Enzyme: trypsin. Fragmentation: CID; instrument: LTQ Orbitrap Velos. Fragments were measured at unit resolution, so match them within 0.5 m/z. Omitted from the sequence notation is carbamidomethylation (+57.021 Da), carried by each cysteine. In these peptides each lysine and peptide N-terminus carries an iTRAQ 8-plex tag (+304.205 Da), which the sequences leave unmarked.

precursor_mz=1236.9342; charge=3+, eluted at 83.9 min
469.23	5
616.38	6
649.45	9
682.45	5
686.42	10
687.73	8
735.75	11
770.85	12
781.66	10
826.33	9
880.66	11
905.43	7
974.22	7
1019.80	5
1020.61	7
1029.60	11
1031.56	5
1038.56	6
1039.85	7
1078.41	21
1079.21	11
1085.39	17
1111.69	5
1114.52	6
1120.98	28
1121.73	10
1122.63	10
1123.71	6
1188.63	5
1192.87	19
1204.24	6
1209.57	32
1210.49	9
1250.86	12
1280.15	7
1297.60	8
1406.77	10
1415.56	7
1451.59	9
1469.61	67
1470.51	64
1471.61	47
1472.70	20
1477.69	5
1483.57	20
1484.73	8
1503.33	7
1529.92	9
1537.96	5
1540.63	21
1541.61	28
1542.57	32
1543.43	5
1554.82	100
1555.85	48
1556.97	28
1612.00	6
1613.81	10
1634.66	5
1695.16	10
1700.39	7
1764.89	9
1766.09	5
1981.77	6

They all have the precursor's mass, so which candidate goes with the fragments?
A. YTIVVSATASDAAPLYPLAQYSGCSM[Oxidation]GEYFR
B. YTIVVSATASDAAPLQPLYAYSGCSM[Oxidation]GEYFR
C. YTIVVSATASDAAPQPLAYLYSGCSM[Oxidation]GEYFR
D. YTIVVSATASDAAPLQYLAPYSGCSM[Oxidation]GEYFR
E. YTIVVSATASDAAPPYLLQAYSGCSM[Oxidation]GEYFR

Answer: D

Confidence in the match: 0.99
Ion assignments: y7 905.43, y9 1122.63, y10 1209.57, y12 1469.61, y12 2+ 735.75, y13 1540.63, y13 2+ 770.85, y17 2+ 1029.60, y18 2+ 1078.41, y26 2+ 1415.56, b3 682.45, b4 781.66, b5 880.66, b7 1038.56, b10 1297.60, b10 2+ 649.45, b12 1483.57, b13 1554.82, b15 1764.89, b18 2+ 1085.39, b19 2+ 1120.98, b21 2+ 1250.86, y12-H2O 1451.59, b17-H2O 2+ 1019.80, y9 iso1 1123.71, y10 iso1 1210.49, y12 iso1 1470.51, b12 iso1 1484.73, b13 iso1 1555.85, b15 iso1 1766.09